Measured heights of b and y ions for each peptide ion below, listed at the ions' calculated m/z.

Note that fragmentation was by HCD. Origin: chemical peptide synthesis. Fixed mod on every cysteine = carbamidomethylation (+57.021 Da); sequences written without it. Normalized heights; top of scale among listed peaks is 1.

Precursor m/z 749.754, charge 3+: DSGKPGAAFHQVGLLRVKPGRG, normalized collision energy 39
mz[203.066]=0.05 = b2
mz[386.215]=0.25 = y4
mz[485.235]=0.05 = b5
mz[514.310]=0.12 = y5
mz[526.838]=0.05 = y10++
mz[576.372]=0.03 = y11++
mz[613.378]=0.09 = y6
mz[640.401]=0.13 = y12++
mz[708.931]=0.22 = y13++
mz[782.465]=0.11 = y14++
mz[817.984]=0.10 = y15++
mz[853.502]=0.10 = y16++
mz[882.013]=0.20 = y17++
mz[930.539]=1.00 = y18++
mz[931.523]=0.21 = b18++
mz[1151.737]=0.04 = y11

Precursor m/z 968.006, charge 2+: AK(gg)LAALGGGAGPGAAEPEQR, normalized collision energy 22
mz[175.119]=0.15 = y1
mz[314.182]=0.24 = b2
mz[427.266]=0.30 = b3
mz[498.303]=0.21 = b4
mz[529.273]=0.98 = y4
mz[569.341]=0.35 = b5
mz[658.315]=0.27 = y5
mz[682.425]=0.73 = b6
mz[739.446]=0.33 = b7
mz[811.418]=0.18 = y18++
mz[924.526]=0.41 = b10
mz[954.464]=0.33 = y9
mz[981.548]=0.40 = b11
mz[1011.485]=0.49 = y10
mz[1139.544]=0.19 = y12
mz[1196.565]=0.38 = y13
mz[1253.587]=1.00 = y14
mz[1277.696]=0.23 = b15
mz[1366.671]=0.51 = y15
mz[1406.739]=0.78 = b16
mz[1437.708]=0.39 = y16
mz[1508.745]=0.28 = y17

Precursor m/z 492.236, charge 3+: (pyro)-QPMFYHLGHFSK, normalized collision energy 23
mz[147.113]=0.04 = y1
mz[209.092]=0.27 = b2
mz[234.145]=0.02 = y2
mz[259.640]=0.02 = y4++
mz[288.150]=0.02 = y5++
mz[340.133]=0.54 = b3
mz[344.692]=0.03 = y6++
mz[381.213]=0.04 = y3
mz[413.222]=0.25 = y7++
mz[487.201]=0.06 = b4
mz[494.754]=0.86 = y8++
mz[518.272]=0.02 = y4
mz[547.747]=0.03 = b9++
mz[568.288]=1.00 = y9++
mz[575.294]=0.07 = y5
mz[633.808]=0.67 = y10++
mz[682.334]=0.01 = y11++
mz[688.378]=0.09 = y6
mz[787.323]=0.01 = b6
mz[825.437]=0.03 = y7
mz[988.500]=0.01 = y8

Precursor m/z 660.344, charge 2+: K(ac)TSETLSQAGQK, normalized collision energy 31
mz[147.113]=0.06 = y1
mz[272.160]=0.46 = b2
mz[275.171]=0.03 = y2
mz[332.193]=0.17 = y3
mz[359.193]=0.12 = b3
mz[403.230]=0.21 = y4
mz[488.235]=0.05 = b4
mz[531.289]=0.09 = y5
mz[589.283]=0.04 = b5
mz[618.321]=0.38 = y6
mz[702.367]=0.02 = b6
mz[731.405]=0.24 = y7
mz[832.452]=0.39 = y8
mz[961.495]=0.20 = y9
mz[1048.527]=1.00 = y10
mz[1149.575]=0.33 = y11

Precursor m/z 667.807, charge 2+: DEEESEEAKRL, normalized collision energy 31
mz[245.077]=1.00 = b2
mz[288.203]=0.26 = y2
mz[374.119]=0.55 = b3
mz[416.298]=0.15 = y3
mz[416.730]=0.12 = y7++
mz[481.251]=0.27 = y8++
mz[487.335]=0.31 = y4
mz[503.162]=0.19 = b4
mz[545.772]=0.69 = y9++
mz[590.194]=0.06 = b5
mz[602.260]=0.25 = b10++
mz[610.294]=0.41 = y10++
mz[616.378]=0.37 = y5
mz[719.237]=0.03 = b6
mz[745.420]=0.34 = y6
mz[832.452]=0.95 = y7
mz[848.279]=0.04 = b7
mz[919.316]=0.02 = b8
mz[961.495]=0.51 = y8
mz[1090.537]=0.33 = y9

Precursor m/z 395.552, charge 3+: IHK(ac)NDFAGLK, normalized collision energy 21
mz[147.113]=0.18 = y1
mz[194.631]=0.06 = y4++
mz[251.150]=0.07 = b2
mz[260.197]=0.06 = y2
mz[268.153]=0.07 = b4++
mz[317.218]=0.57 = y3
mz[325.666]=0.44 = b5++
mz[388.255]=1.00 = y4
mz[399.201]=0.04 = b6++
mz[421.256]=0.07 = b3
mz[434.719]=0.02 = b7++
mz[535.324]=0.29 = y5
mz[650.326]=0.62 = b5
mz[797.394]=0.09 = b6

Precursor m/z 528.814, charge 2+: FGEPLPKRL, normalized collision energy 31
mz[132.102]=0.04 = y1
mz[205.097]=0.40 = b2
mz[257.179]=0.04 = y4++
mz[288.203]=0.03 = y2
mz[313.721]=0.02 = y5++
mz[334.140]=0.17 = b3
mz[362.247]=0.52 = y6++
mz[426.769]=0.03 = y7++
mz[431.193]=0.03 = b4
mz[455.279]=0.13 = y8++
mz[463.266]=0.01 = b8++
mz[513.351]=0.68 = y4
mz[544.277]=0.03 = b5
mz[626.435]=0.12 = y5
mz[641.329]=0.04 = b6
mz[723.488]=1.00 = y6
mz[852.530]=0.03 = y7
mz[909.552]=0.15 = y8

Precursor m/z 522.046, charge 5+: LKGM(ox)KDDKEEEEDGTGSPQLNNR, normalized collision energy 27
mz[175.119]=0.13 = y1
mz[242.186]=0.06 = b2
mz[258.648]=0.09 = y4++
mz[289.162]=0.05 = y2
mz[371.204]=0.79 = y6++
mz[403.205]=0.60 = y3
mz[440.543]=0.03 = b11+++
mz[483.557]=0.05 = b12+++
mz[516.289]=1.00 = y4
mz[540.907]=0.03 = b14+++
mz[574.589]=0.07 = b15+++
mz[593.596]=0.13 = b16+++
mz[601.610]=0.09 = y16+++
mz[622.607]=0.20 = b17+++
mz[644.347]=0.29 = y5
mz[654.958]=0.04 = b18+++
mz[724.832]=0.12 = b12++
mz[741.400]=0.15 = y6
mz[782.346]=0.10 = b13++
mz[810.857]=0.09 = b14++
mz[811.368]=0.10 = b22+++
mz[861.380]=0.05 = b15++
mz[889.891]=0.34 = b16++
mz[933.407]=0.17 = b17++